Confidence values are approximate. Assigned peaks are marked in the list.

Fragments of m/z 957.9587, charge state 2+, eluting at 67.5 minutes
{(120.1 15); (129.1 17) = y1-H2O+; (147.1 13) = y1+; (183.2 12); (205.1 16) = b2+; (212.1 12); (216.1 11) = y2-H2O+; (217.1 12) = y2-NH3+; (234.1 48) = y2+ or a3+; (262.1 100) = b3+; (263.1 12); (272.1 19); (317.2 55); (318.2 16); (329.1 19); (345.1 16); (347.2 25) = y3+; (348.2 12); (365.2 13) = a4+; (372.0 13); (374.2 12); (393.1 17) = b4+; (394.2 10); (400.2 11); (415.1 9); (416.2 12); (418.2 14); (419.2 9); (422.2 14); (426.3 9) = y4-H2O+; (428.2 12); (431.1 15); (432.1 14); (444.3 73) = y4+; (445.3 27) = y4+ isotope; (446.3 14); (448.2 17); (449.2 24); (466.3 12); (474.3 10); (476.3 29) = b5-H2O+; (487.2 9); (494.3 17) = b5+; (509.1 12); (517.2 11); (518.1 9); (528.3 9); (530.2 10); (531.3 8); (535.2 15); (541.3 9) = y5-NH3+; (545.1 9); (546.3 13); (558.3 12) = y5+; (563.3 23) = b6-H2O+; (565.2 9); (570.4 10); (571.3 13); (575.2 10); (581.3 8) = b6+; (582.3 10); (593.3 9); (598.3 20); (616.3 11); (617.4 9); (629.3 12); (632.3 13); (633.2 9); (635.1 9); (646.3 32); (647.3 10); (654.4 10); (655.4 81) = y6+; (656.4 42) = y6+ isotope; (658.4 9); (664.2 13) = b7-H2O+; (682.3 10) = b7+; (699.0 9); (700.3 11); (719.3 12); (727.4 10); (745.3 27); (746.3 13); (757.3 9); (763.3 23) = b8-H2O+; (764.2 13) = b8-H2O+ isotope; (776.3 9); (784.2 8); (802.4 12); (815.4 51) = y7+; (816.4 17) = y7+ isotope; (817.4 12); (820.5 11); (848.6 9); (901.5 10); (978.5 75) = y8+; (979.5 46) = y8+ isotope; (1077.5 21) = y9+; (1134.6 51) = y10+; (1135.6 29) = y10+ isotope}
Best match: FGGMTSTVGVYC(+57.02)PNPISK - confident
Molecular formula: C84H131N21O26S2
Monoisotopic mass: 1913.9016 Da
Intensity explained: 52%
Bond coverage: 15 of 17
Order not shown by the fragments: F1-G2, I16-S17

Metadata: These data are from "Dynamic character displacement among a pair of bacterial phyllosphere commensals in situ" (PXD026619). Species in the dataset: Rhizobium sp. Leaf68 and Sphingomonas sp. Leaf257. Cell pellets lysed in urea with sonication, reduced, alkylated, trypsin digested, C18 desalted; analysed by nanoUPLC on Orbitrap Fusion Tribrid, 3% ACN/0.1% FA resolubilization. The protein sample was treated with trypsin for digestion. Mass spectrometer: Orbitrap Fusion. Fragmentation method: HCD. MS2 resolution: low (0.5 m/z tolerance).